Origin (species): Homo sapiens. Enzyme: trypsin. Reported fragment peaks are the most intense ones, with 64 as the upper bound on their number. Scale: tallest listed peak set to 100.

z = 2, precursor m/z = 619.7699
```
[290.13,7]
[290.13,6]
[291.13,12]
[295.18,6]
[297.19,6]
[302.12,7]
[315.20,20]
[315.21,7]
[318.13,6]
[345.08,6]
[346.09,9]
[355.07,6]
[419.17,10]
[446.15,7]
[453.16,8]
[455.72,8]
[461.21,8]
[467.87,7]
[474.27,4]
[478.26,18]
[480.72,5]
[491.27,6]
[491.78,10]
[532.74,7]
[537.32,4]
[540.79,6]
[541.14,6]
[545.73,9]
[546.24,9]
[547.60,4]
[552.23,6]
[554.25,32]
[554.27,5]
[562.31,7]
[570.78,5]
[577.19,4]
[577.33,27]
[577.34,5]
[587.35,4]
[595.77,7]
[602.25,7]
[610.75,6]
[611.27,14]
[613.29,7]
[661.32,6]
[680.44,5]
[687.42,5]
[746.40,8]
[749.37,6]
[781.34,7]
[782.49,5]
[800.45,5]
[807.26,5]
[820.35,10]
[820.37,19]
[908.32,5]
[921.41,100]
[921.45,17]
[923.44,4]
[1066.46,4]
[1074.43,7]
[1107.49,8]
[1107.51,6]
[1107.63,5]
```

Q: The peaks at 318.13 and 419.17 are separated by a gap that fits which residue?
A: The interval measures 101.04 and matches threonine (T), residue mass 101.05.

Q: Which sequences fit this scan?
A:
1. MWTY(+79.97)VYPAK (confidence 99%)

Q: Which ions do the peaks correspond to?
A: a2 = 290.13, y3-H2O = 297.19, y3 = 315.20, b2 = 318.13, b3 = 419.17, y7(2+) = 461.21, y4 = 478.26, y8-NH3(2+) = 545.73, y8(2+) = 554.25, parent-H3PO4(2+) = 570.78, y5 = 577.33, parent-H2O(2+) = 610.75, parent-NH3(2+) = 611.27, y6 = 820.37, y7 = 921.41, b8-H2O = 1074.43, y8 = 1107.49

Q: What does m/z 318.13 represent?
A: You are looking at b2 at m/z 318.13, which corresponds to the first 2 residues (MW), charge 1+.

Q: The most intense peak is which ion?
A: At m/z 921.41: y7, corresponding to the last 7 residues (TYVYPAK), charge 1+.